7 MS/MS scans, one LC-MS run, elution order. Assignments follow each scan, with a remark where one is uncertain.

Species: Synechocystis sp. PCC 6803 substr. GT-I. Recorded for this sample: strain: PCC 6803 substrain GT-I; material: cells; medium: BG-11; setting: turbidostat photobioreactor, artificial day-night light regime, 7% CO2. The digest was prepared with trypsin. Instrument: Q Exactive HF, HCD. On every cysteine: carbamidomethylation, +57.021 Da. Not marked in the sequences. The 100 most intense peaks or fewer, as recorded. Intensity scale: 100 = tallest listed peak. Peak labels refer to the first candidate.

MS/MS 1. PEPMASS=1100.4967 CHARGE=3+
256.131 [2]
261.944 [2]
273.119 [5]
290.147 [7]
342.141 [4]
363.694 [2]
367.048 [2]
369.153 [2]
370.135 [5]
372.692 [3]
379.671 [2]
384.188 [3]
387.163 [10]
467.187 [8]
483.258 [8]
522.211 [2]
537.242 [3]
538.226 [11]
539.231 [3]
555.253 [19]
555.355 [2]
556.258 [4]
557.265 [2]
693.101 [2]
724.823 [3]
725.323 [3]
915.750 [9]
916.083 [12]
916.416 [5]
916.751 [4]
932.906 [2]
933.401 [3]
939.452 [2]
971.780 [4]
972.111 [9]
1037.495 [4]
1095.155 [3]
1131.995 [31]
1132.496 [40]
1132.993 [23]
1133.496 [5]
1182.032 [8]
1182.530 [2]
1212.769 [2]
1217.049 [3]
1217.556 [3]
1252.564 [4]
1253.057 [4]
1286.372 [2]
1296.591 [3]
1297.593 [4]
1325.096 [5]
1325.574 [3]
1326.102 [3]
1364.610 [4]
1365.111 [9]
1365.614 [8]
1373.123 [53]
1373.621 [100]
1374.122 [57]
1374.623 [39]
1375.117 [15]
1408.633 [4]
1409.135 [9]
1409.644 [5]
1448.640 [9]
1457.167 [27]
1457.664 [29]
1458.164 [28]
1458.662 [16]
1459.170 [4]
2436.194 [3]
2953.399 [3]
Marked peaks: 273.119 -> b4, 290.147 -> y2, 369.153 -> b5-H2O, 370.135 -> b5-NH3, 372.692 -> y6^2, 384.188 -> int. PGSAA, 387.163 -> b5, 467.187 -> b6-NH3, 483.258 -> int. PGSAAV, 537.242 -> b7-H2O, 538.226 -> b7-NH3, 539.231 -> b7-NH3 M+1, 555.253 -> b7, 556.258 -> b7 M+1, 557.265 -> b7 M+2, 724.823 -> y14^2, 725.323 -> y14^2 M+1, 933.401 -> y18^2, 1037.495 -> b13, 1131.995 -> y22^2, 1132.496 -> y22^2 M+1, 1132.993 -> y22^2 M+2, 1133.496 -> y22^2 M+3, 1217.049 -> y24^2, 1217.556 -> y24^2 M+1, 1252.564 -> y25^2, 1253.057 -> y25^2 M+1, 1364.610 -> y28-NH3^2, 1365.111 -> y28-NH3^2 M+1, 1365.614 -> y28-NH3^2 M+2, 1373.123 -> y28^2, 1373.621 -> y28^2 M+1, 1374.122 -> y28^2 M+2, 1374.623 -> y28^2 M+3, 1408.633 -> y29^2, 1409.135 -> y29^2 M+1, 1409.644 -> y29^2 M+2, 1448.640 -> y14, 1457.167 -> y30^2, 1457.664 -> y30^2 M+1, 1458.164 -> y30^2 M+2, 1458.662 -> y30^2 M+3
Proposed sequence: SGGANPAPGSAAVPVSNNTSN(+0.98)SSPSSSGN(+0.98)RSPNDR
How sure: 0.35
Other possibilities: SGGANPAPGSAAVPVSN(+0.98)NTSNSSPSSSGN(+0.98)RSPNDR (0.25); SGGANPAPGSAAVPVSNNTSN(+0.98)SSPSSSGNRSPN(+0.98)DR (0.10); SGGANPAPGSAAVPVSNN(+0.98)TSNSSPSSSGN(+0.98)RSPNDR (0.10)
The peaks do not settle the modification site.

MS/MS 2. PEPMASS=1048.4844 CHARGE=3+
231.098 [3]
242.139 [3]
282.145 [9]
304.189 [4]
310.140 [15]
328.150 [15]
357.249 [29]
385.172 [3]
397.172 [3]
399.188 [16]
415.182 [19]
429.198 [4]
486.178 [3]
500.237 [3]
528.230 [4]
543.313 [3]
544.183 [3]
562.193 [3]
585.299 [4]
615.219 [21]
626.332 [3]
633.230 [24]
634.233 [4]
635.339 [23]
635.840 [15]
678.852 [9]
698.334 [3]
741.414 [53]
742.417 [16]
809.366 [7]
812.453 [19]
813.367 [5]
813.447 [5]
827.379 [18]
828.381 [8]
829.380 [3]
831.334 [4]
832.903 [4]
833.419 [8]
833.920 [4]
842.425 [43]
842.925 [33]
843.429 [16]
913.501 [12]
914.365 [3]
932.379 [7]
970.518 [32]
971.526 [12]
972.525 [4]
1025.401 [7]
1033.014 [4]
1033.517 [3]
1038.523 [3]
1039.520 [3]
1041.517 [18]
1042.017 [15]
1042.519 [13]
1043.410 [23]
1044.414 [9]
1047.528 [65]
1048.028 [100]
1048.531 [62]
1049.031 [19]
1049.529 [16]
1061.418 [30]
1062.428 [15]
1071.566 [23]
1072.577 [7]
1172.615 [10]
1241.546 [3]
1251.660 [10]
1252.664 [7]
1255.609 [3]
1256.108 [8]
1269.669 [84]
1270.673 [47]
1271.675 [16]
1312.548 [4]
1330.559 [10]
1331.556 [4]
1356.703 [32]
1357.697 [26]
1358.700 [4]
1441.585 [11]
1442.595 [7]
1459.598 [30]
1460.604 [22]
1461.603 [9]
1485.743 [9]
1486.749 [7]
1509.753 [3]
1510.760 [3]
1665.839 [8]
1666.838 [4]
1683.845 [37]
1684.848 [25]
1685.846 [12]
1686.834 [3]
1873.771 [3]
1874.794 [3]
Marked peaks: 231.098 -> int. TE, 310.140 -> int. TEP-H2O, 328.150 -> int. TEP, 357.249 -> y3, 385.172 -> int. GTEP, 399.188 -> int. EPTA, 415.182 -> int. PTES, 429.198 -> int. TEPT, 486.178 -> b6-H2O, 543.313 -> y5, 615.219 -> b7-H2O, 626.332 -> y13-H2O^2, 633.230 -> b7, 634.233 -> b7 M+1, 635.339 -> y13^2, 635.840 -> y13^2 M+1, 678.852 -> y14^2, 741.414 -> y7, 742.417 -> y7 M+1, 812.453 -> y8, 831.334 -> b9, 833.419 -> y17-H2O^2, 833.920 -> y17-H2O^2 M+1, 842.425 -> y17^2, 842.925 -> y17^2 M+1, 843.429 -> y17^2 M+2, 913.501 -> y9, 914.365 -> b10-H2O, 932.379 -> b10, 970.518 -> y10, 971.526 -> y10 M+1, 972.525 -> y10 M+2, 1041.517 -> y21^2, 1042.017 -> y21^2 M+1, 1042.519 -> y21^2 M+2, 1043.410 -> b11-H2O, 1044.414 -> b11-H2O M+1, 1061.418 -> b11, 1062.428 -> b11 M+1, 1071.566 -> y11, 1072.577 -> y11 M+1, 1172.615 -> y12, 1251.660 -> y13-H2O, 1252.664 -> y13-H2O M+1, 1255.609 -> y25^2, 1256.108 -> y25^2 M+1, 1269.669 -> y13, 1270.673 -> y13 M+1, 1271.675 -> y13 M+2, 1312.548 -> b14-H2O, 1330.559 -> b14, 1331.556 -> b14 M+1, 1356.703 -> y14, 1357.697 -> y14 M+1, 1358.700 -> y14 M+2, 1441.585 -> b15-H2O, 1442.595 -> b15-H2O M+1, 1459.598 -> b15, 1460.604 -> b15 M+1, 1461.603 -> b15 M+2, 1485.743 -> y15, 1486.749 -> y15 M+1, 1665.839 -> y17-H2O, 1666.838 -> y17-H2O M+1, 1683.845 -> y17, 1684.848 -> y17 M+1, 1685.846 -> y17 M+2, 1873.771 -> b19
Proposed sequence: ACGGGTEPTTEPTAEPTESPTTGTAPTGEPIK with an M+1 precursor
How sure: 0.99

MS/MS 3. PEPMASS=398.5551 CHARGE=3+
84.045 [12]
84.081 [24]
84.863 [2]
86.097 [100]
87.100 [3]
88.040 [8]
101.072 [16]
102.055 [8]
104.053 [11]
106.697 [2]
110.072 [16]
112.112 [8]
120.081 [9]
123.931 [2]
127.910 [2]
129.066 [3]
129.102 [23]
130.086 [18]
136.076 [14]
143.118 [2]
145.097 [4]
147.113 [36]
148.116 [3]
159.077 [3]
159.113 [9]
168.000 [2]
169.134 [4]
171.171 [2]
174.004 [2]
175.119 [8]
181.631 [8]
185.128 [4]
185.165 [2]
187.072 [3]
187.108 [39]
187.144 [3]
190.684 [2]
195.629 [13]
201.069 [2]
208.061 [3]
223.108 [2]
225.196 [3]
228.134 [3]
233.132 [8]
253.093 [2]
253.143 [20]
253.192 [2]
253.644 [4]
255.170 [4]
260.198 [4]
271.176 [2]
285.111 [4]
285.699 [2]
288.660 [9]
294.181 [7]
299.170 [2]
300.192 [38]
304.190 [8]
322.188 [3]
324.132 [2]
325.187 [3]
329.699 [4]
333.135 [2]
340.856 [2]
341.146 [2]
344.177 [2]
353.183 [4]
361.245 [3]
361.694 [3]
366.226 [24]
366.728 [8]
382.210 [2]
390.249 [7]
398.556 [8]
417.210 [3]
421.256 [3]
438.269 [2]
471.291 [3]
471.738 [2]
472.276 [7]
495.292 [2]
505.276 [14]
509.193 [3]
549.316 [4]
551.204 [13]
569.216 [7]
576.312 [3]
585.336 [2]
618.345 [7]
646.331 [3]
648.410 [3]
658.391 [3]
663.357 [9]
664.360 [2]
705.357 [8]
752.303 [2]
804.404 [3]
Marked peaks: 84.045 -> E-H2O immonium, 84.081 -> K-NH3 immonium, 86.097 -> L/I immonium, 87.100 -> L/I immonium M+1, 88.040 -> D immonium, 101.072 -> Q immonium, 102.055 -> E immonium, 110.072 -> H immonium, 112.112 -> a1, 129.102 -> y1-H2O, 130.086 -> y1-NH3, 147.113 -> y1, 148.116 -> y1 M+1, 159.077 -> int. DA-CO, 187.072 -> int. DA, 195.629 -> b3^2, 225.196 -> a2, 253.093 -> int. HD, 253.143 -> b4^2, 253.192 -> b2, 253.644 -> b4^2 M+1, 260.198 -> y2, 288.660 -> b5^2, 324.132 -> int. HDA, 344.177 -> b6-H2O^2, 353.183 -> b6^2, 361.245 -> y3, 390.249 -> b3, 398.556 -> precursor^3, 417.210 -> b7^2, 471.291 -> y4-H2O, 472.276 -> y4-NH3, 505.276 -> b4, 576.312 -> b5, 618.345 -> y5, 705.357 -> b6, 804.404 -> y7
Proposed sequence: (+26.02)-ILHDAEQTIK
How sure: 0.85

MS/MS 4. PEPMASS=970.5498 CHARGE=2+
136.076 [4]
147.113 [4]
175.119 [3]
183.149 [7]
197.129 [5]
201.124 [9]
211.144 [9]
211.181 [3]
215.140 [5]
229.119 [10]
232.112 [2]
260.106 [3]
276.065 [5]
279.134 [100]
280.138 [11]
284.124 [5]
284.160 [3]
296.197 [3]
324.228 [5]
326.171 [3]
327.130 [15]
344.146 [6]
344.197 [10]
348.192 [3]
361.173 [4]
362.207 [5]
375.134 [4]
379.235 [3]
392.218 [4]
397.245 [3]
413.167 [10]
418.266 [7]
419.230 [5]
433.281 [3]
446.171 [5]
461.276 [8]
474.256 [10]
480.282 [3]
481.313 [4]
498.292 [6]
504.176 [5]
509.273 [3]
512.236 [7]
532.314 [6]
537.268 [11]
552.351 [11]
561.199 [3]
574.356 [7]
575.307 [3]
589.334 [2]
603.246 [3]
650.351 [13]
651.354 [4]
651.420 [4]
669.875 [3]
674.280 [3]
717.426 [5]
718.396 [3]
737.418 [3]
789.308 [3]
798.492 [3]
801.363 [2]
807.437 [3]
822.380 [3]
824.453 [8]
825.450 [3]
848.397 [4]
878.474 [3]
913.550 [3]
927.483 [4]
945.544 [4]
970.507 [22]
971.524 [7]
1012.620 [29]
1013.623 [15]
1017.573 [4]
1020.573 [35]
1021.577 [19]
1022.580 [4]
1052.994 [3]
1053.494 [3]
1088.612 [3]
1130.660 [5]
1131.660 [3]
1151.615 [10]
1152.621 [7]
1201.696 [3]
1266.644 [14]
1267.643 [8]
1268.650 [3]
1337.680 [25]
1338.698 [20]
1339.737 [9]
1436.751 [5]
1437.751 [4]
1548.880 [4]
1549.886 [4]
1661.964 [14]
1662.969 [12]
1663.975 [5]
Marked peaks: 136.076 -> Y immonium, 197.129 -> b2-H2O, 215.140 -> b2, 279.134 -> y2, 280.138 -> y2 M+1, 296.197 -> int. PVV, 324.228 -> int. PII, 326.171 -> int. DPI, 327.130 -> int. PND, 344.197 -> b3-H2O, 348.192 -> int. TFV, 362.207 -> b3, 392.218 -> y3, 419.230 -> int. TFVA, 433.281 -> a4, 461.276 -> b4, 532.314 -> b5, 537.268 -> int. PNDPI, 589.334 -> b6, 650.351 -> int. PNDPII, 651.354 -> int. PNDPII M+1, 669.875 -> b13^2, 717.426 -> b7, 718.396 -> b14^2, 913.550 -> b9, 1012.620 -> b10, 1013.623 -> b10 M+1, 1548.880 -> b15, 1549.886 -> b15 M+1, 1661.964 -> b16, 1662.969 -> b16 M+1, 1663.975 -> b16 M+2
Proposed sequence: ITFVAGKPVVPNDPIIPY
How sure: 0.99

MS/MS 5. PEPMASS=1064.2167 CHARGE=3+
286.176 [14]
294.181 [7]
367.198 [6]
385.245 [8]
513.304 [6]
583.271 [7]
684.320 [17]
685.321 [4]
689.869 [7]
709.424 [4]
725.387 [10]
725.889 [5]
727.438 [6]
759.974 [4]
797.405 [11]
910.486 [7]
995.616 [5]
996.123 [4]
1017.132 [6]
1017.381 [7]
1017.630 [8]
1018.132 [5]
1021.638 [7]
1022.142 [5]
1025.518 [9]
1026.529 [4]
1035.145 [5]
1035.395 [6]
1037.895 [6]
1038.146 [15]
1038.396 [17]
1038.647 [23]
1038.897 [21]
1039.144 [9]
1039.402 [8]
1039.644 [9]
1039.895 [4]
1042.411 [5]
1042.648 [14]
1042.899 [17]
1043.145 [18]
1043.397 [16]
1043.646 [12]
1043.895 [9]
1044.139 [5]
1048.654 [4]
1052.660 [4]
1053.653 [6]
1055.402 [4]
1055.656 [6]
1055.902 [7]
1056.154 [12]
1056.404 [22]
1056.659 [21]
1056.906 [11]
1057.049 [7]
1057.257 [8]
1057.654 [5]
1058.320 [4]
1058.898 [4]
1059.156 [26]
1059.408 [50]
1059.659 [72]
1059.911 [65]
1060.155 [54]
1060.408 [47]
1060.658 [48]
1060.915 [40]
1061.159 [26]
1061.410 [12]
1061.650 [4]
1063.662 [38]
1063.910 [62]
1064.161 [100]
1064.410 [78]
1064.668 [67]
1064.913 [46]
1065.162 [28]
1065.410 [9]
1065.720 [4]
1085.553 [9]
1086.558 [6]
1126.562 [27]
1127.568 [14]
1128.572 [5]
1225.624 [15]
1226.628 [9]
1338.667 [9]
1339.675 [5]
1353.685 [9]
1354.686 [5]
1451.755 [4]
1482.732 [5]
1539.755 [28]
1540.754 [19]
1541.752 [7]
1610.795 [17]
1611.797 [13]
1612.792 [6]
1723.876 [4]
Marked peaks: 286.176 -> b3, 367.198 -> y3, 385.245 -> b4, 513.304 -> b5, 583.271 -> y5, 684.320 -> y6, 685.321 -> y6 M+1, 709.424 -> b7-H2O, 727.438 -> b7, 797.405 -> y7, 910.486 -> y8, 1025.518 -> y9, 1026.529 -> y9 M+1, 1085.553 -> b10, 1086.558 -> b10 M+1, 1126.562 -> y10, 1127.568 -> y10 M+1, 1128.572 -> y10 M+2, 1225.624 -> y11, 1226.628 -> y11 M+1, 1353.685 -> y12, 1354.686 -> y12 M+1, 1482.732 -> y13, 1539.755 -> y14, 1540.754 -> y14 M+1, 1541.752 -> y14 M+2, 1610.795 -> y15, 1611.797 -> y15 M+1, 1612.792 -> y15 M+2, 1723.876 -> y16
Proposed sequence: TALVQTLNEN(+0.98)PLTAIAGEQVTDLLTTDGYK
How sure: 0.60
Other possibilities: TALVQTLN(+0.98)ENPLTAIAGEQVTDLLTTDGYK (0.40)
The peaks do not settle the modification site.

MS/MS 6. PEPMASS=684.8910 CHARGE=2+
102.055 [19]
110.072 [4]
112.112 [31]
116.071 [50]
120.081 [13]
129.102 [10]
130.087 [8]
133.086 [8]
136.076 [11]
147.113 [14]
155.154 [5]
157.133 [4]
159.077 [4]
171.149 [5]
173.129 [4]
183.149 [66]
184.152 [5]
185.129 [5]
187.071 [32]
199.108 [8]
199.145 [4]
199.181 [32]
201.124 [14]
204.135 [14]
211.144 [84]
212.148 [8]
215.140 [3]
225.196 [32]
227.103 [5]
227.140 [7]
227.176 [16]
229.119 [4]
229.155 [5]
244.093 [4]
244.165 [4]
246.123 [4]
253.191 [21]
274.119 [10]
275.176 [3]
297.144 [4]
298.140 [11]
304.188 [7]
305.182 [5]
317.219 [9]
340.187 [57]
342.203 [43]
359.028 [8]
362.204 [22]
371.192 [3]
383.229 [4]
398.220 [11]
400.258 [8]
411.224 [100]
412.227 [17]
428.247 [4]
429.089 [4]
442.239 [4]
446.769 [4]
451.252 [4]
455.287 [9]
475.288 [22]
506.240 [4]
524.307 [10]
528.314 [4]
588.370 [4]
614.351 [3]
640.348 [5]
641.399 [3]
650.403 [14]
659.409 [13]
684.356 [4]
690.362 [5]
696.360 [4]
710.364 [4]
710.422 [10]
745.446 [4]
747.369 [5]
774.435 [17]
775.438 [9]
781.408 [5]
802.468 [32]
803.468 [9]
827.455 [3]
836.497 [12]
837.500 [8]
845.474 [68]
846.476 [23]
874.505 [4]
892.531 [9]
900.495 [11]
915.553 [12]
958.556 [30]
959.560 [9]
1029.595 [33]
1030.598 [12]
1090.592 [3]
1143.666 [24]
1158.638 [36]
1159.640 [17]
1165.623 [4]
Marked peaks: 102.055 -> E immonium, 112.112 -> a1, 129.102 -> y1-H2O, 130.087 -> y1-NH3, 147.113 -> y1, 157.133 -> int. AI-CO, 159.077 -> int. GT, 183.149 -> a2, 184.152 -> a2 M+1, 185.129 -> int. AI, 187.071 -> int. AD, 199.181 -> int. IL-CO, 204.135 -> y2, 211.144 -> b2, 212.148 -> b2 M+1, 227.176 -> int. IL, 305.182 -> y3, 340.187 -> b3, 362.204 -> y4, 371.192 -> int. AIAD, 383.229 -> a4, 411.224 -> b4, 412.227 -> b4 M+1, 475.288 -> y5, 524.307 -> b5, 588.370 -> y6, 641.399 -> y7-H2O, 659.409 -> y7, 774.435 -> y8, 775.438 -> y8 M+1, 781.408 -> b8, 827.455 -> y9-H2O, 845.474 -> y9, 846.476 -> y9 M+1, 958.556 -> y10, 959.560 -> y10 M+1, 1029.595 -> y11, 1030.598 -> y11 M+1, 1158.638 -> y12, 1159.640 -> y12 M+1
Proposed sequence: (+26.02)-LAEAIADAILGTGK
How sure: 0.85

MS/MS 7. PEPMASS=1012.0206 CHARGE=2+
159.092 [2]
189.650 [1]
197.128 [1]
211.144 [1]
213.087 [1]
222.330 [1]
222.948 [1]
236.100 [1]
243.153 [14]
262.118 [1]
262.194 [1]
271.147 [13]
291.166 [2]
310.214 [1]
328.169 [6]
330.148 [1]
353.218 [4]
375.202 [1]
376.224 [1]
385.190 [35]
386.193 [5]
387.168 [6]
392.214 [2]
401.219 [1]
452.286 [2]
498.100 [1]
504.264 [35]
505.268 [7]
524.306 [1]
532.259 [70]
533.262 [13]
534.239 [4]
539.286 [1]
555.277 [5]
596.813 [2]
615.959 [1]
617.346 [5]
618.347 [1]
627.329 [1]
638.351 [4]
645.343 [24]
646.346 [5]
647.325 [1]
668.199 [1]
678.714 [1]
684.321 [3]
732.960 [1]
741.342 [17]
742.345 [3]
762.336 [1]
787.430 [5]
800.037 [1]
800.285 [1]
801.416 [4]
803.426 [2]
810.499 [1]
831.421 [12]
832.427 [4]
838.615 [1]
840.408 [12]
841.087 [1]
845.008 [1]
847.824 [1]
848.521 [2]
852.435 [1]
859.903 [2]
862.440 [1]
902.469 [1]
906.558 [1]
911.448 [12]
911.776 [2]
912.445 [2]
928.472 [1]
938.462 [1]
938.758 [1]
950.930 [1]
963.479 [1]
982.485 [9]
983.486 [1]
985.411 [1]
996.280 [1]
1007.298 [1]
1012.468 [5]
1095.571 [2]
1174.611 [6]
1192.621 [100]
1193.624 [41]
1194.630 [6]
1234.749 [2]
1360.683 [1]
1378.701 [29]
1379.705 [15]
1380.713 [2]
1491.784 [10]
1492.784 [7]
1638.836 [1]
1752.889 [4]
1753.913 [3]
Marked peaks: 159.092 -> W immonium, 211.144 -> int. PL, 243.153 -> a2, 262.118 -> int. GGF, 271.147 -> b2, 291.166 -> y3, 328.169 -> b3, 353.218 -> int. PLAA, 375.202 -> int. LGGF, 385.190 -> b4, 386.193 -> b4 M+1, 392.214 -> y4, 452.286 -> int. PLAAV, 504.264 -> a5, 505.268 -> a5 M+1, 532.259 -> b5, 533.262 -> b5 M+1, 539.286 -> y11-H2O^2, 555.277 -> y5, 596.813 -> y12^2, 617.346 -> a6, 618.347 -> a6 M+1, 627.329 -> b6-H2O, 645.343 -> b6, 646.346 -> b6 M+1, 684.321 -> y6, 741.342 -> y7, 742.345 -> y7 M+1, 803.426 -> a7, 831.421 -> b7, 832.427 -> b7 M+1, 840.408 -> y8, 911.448 -> y9, 912.445 -> y9 M+1, 928.472 -> b8, 982.485 -> y10, 983.486 -> y10 M+1, 1095.571 -> y11, 1174.611 -> y12-H2O, 1192.621 -> y12, 1193.624 -> y12 M+1, 1194.630 -> y12 M+2, 1360.683 -> y13-H2O, 1378.701 -> y13, 1379.705 -> y13 M+1, 1380.713 -> y13 M+2, 1491.784 -> y14, 1492.784 -> y14 M+1, 1752.889 -> y17
Proposed sequence: (+26.02)-MLGGFLWPLAAVGEYTSGK
How sure: 0.90